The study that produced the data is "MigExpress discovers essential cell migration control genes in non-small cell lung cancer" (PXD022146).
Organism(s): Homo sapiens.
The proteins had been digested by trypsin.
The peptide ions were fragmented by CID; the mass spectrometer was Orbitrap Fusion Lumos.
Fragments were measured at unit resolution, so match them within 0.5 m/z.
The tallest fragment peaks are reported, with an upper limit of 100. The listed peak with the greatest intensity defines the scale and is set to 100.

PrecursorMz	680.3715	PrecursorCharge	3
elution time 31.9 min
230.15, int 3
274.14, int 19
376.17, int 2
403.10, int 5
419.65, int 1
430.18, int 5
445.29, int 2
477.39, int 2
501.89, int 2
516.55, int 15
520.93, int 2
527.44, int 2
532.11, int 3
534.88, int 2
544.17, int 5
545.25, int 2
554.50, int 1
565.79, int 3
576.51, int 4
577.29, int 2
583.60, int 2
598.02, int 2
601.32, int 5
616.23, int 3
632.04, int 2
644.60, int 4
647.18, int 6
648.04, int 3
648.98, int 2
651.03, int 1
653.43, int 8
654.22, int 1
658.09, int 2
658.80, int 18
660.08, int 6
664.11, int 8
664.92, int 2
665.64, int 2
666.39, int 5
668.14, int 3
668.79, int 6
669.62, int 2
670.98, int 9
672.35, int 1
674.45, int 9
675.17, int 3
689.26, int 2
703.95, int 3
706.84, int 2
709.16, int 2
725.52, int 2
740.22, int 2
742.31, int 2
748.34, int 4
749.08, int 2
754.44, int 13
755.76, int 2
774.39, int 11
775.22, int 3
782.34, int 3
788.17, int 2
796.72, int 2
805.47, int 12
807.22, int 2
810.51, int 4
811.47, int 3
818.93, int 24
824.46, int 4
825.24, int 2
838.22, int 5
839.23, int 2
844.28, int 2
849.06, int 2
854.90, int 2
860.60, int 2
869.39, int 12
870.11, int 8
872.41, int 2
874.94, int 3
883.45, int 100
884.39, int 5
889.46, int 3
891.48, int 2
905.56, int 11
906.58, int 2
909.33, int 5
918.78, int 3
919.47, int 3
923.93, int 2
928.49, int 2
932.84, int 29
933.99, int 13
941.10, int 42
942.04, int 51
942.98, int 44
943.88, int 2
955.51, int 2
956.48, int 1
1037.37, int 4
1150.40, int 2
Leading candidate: [TMT6plex]-AENMYAQIK[TMT6plex]EEVR 0.99
Modified residues: a TMT 6/10/11-plex tag on the N-terminus and a TMT 6/10/11-plex tag on K9 | Calculated mass: 2038.0923 Da | Mass error: +0.2 ppm | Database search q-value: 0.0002 | Protein: Microtubule-actin cross-linking factor 1, isoforms 6/7 (MACF1, O94854) | Residues: 1992-2004 | Organism: Homo sapiens | Precursor neutral mass: 2038.093 Da | Order not shown by the fragments: none
What each peak is: 274.14 -> y2, 403.10 -> y3, 532.11 -> y4, 889.46 -> y5, 565.79 -> y7++, 601.32 -> y8++, 748.34 -> y10++, 805.47 -> y11++, 870.11 -> y12++, 430.18 -> b2, 544.17 -> b3, 675.17 -> b4, 838.22 -> b5, 909.33 -> b6, 1037.37 -> b7, 1150.40 -> b8, 754.44 -> b9++, 818.93 -> b10++, 883.45 -> b11++, 932.84 -> b12++, 872.41 -> y5-NH3, 545.25 -> b3 M+1, 839.23 -> b5 M+1